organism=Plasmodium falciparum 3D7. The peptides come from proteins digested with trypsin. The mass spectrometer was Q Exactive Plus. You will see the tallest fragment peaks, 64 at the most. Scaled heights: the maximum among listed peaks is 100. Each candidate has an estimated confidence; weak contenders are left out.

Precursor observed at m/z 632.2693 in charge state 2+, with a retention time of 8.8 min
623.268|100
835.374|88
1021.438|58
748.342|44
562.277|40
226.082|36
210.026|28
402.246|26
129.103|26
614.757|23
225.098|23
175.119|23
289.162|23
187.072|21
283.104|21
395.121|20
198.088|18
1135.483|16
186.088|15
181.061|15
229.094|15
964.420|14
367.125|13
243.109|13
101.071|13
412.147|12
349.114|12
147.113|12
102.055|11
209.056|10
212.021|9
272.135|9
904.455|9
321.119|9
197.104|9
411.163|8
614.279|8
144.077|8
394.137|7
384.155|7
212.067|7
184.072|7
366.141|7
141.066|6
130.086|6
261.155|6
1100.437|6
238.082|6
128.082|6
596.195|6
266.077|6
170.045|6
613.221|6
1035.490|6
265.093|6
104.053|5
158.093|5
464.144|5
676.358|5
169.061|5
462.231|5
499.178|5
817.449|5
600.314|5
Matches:
1. QNGESDAC(+57.02)LNR | 0.90
Formula: C47H78N18O21S; Theoretical neutral mass: 1262.5310 Da; Matched intensity: 62%; Bond coverage: 9 of 10; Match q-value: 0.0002
Fragment matches: precursor-H2O++ = 623.268, y7 = 835.374, y9 = 1021.438, y6 = 748.342, y4 = 562.277, b2-NH3 = 226.082, y3 = 402.246, b2-H2O = 225.098, y1 = 175.119, y2 = 289.162, int GE = 187.072, b3-NH3 = 283.104, y10 = 1135.483, y8 = 964.420, b2 = 243.109, a1 = 101.071, b4-NH3 = 412.147, imm. E = 102.055, a3 = 272.135, b4-H2O = 411.163, b6-H2O = 613.221, y1-NH3 = 158.093, int GE-H2O = 169.061, b5-NH3 = 499.178